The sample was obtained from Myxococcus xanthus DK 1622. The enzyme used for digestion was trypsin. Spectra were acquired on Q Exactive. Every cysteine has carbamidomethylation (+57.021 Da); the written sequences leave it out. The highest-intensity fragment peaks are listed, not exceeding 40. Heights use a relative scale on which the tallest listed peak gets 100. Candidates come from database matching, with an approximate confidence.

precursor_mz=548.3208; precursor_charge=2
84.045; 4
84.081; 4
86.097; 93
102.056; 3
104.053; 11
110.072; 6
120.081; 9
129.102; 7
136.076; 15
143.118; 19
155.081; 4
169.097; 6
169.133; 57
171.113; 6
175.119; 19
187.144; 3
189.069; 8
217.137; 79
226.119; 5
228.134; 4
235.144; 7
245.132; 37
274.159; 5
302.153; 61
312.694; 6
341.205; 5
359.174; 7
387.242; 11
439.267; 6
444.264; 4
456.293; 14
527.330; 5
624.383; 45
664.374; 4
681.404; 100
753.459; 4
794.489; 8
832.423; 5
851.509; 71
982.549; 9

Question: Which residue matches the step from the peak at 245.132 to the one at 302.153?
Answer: The observed gap, 57.021, agrees with the residue mass of glycine (G), 57.021.

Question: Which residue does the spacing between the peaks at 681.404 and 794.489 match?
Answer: A residue mass of 113.084, that of leucine or isoleucine (L/I), matches the observed gap of 113.085.

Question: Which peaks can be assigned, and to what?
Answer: 86.097 [imm L/I] | 104.053 [imm M] | 143.118 [GI-CO internal] | 155.081 [GP internal] | 169.097 [PA internal] | 171.113 [GI internal] | 175.119 [y1] | 189.069 [MG internal] | 217.137 [a2] | 226.119 [GPA internal] | 228.134 [GIG internal] | 245.132 [b2] | 274.159 [a3] | 302.153 [b3] | 312.694 [y6(2+)] | 341.205 [y7(2+)] | 359.174 [MGIG internal] | 439.267 [y4-NH3] | 456.293 [y4] | 527.330 [y5] | 624.383 [y6] | 664.374 [y7-NH3] | 681.404 [y7] | 794.489 [y8] | 851.509 [y9] | 982.549 [y10]

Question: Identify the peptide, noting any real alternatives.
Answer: IMGIGPAPAIR - very strong

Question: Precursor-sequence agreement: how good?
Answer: The m/z should be 548.3208 in theory, so the error is 0.0 ppm.

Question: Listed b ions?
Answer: b2 and b3.